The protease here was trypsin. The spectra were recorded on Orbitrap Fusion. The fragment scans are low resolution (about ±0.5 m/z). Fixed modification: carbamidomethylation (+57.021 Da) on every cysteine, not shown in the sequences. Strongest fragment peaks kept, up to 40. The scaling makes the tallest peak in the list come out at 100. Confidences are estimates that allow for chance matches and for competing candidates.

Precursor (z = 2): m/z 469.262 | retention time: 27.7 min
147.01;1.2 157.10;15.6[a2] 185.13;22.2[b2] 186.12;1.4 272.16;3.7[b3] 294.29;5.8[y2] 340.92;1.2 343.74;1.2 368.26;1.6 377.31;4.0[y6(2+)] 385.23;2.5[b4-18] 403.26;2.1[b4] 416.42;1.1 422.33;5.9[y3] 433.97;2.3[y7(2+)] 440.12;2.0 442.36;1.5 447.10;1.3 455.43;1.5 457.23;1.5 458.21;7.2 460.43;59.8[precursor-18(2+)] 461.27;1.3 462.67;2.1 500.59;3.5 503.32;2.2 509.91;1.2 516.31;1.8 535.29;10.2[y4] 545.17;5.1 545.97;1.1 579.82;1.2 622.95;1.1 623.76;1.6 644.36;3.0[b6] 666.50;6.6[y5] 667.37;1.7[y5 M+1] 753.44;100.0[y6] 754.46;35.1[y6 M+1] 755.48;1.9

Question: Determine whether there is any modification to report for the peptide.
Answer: None.

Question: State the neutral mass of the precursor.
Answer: Mass (neutral) 936.509 Da, computed as (m/z − 1.00728) × 2.

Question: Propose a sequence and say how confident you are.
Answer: AISMIQFK (prob. 0.99)

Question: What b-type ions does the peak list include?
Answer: b2, b3, b4 and b6.